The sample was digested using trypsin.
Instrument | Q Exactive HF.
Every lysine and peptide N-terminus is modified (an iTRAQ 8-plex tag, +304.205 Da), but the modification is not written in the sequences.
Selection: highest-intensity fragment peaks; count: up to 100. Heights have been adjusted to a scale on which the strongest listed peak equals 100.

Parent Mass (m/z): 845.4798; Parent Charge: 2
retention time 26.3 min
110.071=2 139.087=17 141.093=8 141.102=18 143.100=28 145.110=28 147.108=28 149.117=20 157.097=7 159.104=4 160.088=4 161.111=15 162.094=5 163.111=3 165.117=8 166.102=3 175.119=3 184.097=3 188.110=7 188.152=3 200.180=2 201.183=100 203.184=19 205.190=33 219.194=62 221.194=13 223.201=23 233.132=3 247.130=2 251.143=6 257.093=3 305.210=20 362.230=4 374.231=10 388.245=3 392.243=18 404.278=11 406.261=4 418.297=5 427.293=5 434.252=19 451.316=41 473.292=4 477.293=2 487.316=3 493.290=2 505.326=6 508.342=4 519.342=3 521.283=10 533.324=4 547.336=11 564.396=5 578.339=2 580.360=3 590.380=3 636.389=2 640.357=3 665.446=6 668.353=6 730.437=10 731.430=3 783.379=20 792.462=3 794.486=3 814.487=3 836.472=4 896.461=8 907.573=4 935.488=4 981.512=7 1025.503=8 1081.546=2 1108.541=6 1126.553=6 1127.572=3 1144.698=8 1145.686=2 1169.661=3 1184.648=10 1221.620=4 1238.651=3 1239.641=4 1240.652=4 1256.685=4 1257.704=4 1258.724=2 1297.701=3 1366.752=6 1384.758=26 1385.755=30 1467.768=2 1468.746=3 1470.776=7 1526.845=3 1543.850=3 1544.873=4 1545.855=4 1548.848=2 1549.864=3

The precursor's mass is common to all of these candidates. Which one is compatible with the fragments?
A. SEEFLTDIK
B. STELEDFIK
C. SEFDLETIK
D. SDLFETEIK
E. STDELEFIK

Selected: C, SEFDLETIK.

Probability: 0.99
Identified fragments: 305.210 = intact tag, 392.243 = b1, 451.316 = y1, 493.290 = a2, 521.283 = b2, 564.396 = y2, 640.357 = a3, 665.446 = y3, 668.353 = b3, 783.379 = b4, 794.486 = y4, 836.472 = prec-H2O^2, 896.461 = b5, 907.573 = y5, 1025.503 = b6, 1108.541 = b7-H2O, 1126.553 = b7, 1169.661 = y7, 1221.620 = b8-H2O, 1239.641 = b8, 1240.652 = b8 13C